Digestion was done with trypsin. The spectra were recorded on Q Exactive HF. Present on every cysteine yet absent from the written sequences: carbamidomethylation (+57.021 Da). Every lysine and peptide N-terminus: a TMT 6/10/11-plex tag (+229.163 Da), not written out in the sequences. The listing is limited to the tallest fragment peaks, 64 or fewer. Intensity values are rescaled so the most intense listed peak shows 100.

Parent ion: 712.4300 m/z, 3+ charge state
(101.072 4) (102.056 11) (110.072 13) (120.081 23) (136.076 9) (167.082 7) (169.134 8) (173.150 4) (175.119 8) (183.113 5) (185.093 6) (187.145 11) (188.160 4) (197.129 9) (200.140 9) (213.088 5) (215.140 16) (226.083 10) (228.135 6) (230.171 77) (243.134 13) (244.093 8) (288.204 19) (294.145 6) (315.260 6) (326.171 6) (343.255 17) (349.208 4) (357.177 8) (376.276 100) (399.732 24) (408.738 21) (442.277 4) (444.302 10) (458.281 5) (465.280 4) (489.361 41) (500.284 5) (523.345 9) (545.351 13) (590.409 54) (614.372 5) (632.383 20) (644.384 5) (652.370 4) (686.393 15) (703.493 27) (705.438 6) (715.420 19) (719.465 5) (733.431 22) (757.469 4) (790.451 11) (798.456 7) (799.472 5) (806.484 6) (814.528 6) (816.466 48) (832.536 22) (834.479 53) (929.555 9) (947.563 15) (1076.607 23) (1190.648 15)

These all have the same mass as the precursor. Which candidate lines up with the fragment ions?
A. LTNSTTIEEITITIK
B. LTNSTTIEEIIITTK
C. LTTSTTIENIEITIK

Choice C, LTTSTTIENIEITIK. The b and y ion matches total 6 for A, 3 for B and 14 for C.

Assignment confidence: confident
Annotated peaks:
- 102.06: Imm-E
- 187.15: internal TI-CO
- 197.13: internal TI-H2O
- 200.14: internal NI-CO
- 215.14: internal TI
- 226.08: internal EN-H2O
- 228.14: internal NI
- 230.17: cleaved tag
- 243.13: internal IE
- 244.09: internal EN
- 315.26: a(1)
- 343.26: b(1)
- 357.18: internal IEN
- 376.28: y(1)
- 444.30: b(2)
- 489.36: y(2)
- 545.35: b(3)
- 590.41: y(3)
- 614.37: b(4)-H2O
- 632.38: b(4)
- 703.49: y(4)
- 705.44: a(5)
- 715.42: b(5)-H2O
- 733.43: b(5)
- 806.48: a(6)
- 814.53: y(5)-H2O
- 816.47: b(6)-H2O
- 832.54: y(5)
- 834.48: b(6)
- 929.56: b(7)-H2O
- 947.56: b(7)
- 1076.61: b(8)
- 1190.65: b(9)